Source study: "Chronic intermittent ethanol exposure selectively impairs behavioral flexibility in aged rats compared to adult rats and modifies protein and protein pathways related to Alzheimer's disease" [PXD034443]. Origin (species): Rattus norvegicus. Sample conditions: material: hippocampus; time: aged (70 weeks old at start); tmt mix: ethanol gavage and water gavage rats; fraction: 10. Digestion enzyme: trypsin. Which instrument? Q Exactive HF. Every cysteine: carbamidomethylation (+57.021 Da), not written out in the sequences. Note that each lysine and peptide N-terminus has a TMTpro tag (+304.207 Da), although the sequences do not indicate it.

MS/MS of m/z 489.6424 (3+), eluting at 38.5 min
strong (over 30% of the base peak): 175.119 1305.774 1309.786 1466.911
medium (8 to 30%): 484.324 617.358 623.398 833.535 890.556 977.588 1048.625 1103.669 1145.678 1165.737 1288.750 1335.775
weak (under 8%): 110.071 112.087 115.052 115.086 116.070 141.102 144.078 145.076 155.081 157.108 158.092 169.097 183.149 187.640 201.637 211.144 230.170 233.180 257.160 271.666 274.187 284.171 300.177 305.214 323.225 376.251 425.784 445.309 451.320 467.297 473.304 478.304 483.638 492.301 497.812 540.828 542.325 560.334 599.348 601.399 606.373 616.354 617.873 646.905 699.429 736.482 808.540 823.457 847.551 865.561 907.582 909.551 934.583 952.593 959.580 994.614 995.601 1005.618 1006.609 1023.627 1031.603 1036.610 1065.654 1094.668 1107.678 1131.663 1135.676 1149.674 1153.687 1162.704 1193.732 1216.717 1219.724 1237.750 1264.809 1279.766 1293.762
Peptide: PASGPIRPIVR
Assignment confidence: 99%
Formula: C60[13C]7H116N18[15N]2O16
Theoretical neutral mass: 1465.9054 Da
Error: -0.0 ppm
Matched intensity: 47%
Cleavages seen: 8 of 10
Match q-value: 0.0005
Precursor neutral mass: 1465.905 Da
Stretches of unproven order: P5-R7
Fragment assignments:
112.087 imm R-NH3
157.108 y1-H2O
158.092 y1-NH3
175.119 y1
257.160 y2-NH3
274.187 y2
305.214 whole tag
425.784 y7^2+
445.309 a2
467.297 y4-NH3
473.304 b2
483.638 parent-H2O^3+
484.324 y4
492.301 b7^2+
497.812 y9^2+
540.828 b8^2+
542.325 b3-H2O
560.334 b3
599.348 b4-H2O
617.358 b4
623.398 y5-NH3
646.905 b10^2+
736.482 y6-NH3
833.535 y7-NH3
890.556 y8-NH3
907.582 y8
977.588 y9-NH3
994.614 y9
1048.625 y10-NH3
1065.654 y10
1165.737 a9
1193.732 b9
1466.911 parent